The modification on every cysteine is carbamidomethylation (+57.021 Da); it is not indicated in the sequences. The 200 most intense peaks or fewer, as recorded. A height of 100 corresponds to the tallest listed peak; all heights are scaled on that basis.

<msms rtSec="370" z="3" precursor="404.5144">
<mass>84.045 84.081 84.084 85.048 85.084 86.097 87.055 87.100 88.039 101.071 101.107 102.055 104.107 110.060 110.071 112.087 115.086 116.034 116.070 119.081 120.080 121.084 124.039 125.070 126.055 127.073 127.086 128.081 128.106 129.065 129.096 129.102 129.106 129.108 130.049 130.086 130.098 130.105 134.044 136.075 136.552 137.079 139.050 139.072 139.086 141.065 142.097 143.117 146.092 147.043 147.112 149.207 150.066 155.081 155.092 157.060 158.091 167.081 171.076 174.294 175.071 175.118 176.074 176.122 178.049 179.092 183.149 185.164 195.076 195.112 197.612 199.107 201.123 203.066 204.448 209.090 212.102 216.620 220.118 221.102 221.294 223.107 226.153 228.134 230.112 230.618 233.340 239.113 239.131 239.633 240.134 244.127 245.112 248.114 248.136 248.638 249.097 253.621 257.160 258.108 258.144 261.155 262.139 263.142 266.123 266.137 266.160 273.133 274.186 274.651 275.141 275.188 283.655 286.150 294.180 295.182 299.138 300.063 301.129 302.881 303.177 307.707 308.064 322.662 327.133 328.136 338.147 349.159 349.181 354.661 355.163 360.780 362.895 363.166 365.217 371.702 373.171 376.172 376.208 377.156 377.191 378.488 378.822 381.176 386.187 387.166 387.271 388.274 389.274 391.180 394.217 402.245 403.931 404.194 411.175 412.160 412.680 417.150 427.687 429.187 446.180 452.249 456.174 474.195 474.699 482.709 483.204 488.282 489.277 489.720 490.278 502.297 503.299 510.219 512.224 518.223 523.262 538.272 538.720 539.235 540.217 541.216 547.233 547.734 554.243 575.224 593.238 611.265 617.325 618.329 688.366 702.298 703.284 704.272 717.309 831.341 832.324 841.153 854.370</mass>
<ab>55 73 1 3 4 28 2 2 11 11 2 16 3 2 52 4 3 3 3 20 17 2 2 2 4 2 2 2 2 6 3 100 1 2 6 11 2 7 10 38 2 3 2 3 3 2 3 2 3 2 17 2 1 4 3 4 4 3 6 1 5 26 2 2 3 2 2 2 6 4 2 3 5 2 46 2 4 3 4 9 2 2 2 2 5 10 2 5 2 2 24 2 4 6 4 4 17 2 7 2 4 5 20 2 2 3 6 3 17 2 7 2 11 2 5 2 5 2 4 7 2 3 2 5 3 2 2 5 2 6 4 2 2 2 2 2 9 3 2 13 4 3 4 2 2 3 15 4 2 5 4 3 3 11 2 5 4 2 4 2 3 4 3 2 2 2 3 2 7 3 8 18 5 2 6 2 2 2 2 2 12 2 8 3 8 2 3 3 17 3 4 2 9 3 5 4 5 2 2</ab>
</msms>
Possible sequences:
1. TQQHYYEKD (prob. 98%)
Mods: none
Theoretical neutral mass: 1210.5255 Da
Intensity explained: 29%
Bonds covered: 7 of 8
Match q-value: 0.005
Termini: one end was not made by the enzyme
Peak annotations: 134.04: y1 +D; 262.14: y2 +K; 391.18: y3 +E; 554.24: y4 +Y; 717.31: y5 +Y; 854.37: y6 +H; 427.69: y6(2+); 230.11: b2 +TQ; 411.18: b6(2+); 116.03: y1-H2O; 244.13: y2-H2O; 245.11: y2-NH3; 373.17: y3-H2O; 482.71: y7-H2O(2+); 483.20: y7-NH3(2+); 547.23: y8-NH3(2+); 212.10: b2-H2O; 239.11: b4-H2O(2+); 84.05: imm E-H2O; 84.08: imm K-NH3; 88.04: imm D; 101.07: imm Q; 101.11: imm K; 102.06: imm E; 110.07: imm H; 136.08: imm Y; 85.05: imm E-H2O M+1; 85.08: imm K-NH3 M+1; 137.08: imm Y M+1; 263.14: y2 M+1; 547.73: y8-NH3(2+) M+1

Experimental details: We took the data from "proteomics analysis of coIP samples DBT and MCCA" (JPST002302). Sample organism: Mus musculus. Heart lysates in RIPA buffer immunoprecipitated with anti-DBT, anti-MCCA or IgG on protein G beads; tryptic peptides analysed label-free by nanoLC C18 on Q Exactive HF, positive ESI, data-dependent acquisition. The sample: genotype: wild type; treatment: anti-MCCA antibody pull-down. enzyme=trypsin. Frag. method: HCD.